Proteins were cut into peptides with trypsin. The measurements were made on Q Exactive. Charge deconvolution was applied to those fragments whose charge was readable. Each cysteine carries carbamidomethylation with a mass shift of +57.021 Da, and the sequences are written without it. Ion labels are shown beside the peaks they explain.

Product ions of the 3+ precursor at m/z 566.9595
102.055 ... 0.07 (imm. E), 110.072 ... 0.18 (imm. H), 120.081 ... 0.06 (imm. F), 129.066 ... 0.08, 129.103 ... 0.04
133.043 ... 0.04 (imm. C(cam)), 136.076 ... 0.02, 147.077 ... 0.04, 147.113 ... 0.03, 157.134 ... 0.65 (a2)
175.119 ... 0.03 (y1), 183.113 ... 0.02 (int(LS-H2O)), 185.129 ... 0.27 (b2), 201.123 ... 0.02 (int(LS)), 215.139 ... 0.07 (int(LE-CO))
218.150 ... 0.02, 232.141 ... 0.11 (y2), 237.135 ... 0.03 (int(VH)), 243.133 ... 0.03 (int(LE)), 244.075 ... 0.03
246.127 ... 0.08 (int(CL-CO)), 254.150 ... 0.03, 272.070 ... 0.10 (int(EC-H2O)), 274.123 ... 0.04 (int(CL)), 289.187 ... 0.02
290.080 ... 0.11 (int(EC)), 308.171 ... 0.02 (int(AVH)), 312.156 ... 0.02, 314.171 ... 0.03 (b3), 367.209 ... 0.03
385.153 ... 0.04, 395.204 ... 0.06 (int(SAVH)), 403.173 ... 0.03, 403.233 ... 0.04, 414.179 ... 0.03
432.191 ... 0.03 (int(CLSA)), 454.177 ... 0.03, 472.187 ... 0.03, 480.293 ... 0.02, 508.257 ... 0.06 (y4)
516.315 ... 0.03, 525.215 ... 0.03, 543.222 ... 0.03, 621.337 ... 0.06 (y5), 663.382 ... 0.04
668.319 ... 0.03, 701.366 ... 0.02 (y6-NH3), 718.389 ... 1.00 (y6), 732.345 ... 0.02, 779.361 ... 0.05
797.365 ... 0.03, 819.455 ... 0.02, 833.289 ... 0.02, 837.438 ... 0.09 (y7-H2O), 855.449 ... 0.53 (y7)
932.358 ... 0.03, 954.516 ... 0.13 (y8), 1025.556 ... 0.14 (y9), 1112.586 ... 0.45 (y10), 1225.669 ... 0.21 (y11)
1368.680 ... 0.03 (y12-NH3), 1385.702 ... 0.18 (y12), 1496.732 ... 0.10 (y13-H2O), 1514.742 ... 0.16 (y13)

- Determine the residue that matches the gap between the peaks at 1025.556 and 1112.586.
  The gap equals 87.030 and corresponds to serine (S), which has a residue mass of 87.032.

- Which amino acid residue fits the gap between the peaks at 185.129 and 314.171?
  Spacing 129.042 -> glutamate (E), residue mass 129.043.

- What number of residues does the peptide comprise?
  It contains 15 residues.

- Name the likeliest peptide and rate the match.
  ALECLSAVHPLFEGR
How sure: 99%

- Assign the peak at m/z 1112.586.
  m/z 1112.586 corresponds to y10, i.e. the last 10 residues (SAVHPLFEGR), charge 1+.

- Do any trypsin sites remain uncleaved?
  The peptide contains none.

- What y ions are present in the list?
  y1, y2, y4, y5, y6, y7, y8, y9, y10, y11, y12 and y13.

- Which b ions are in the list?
  b2 and b3.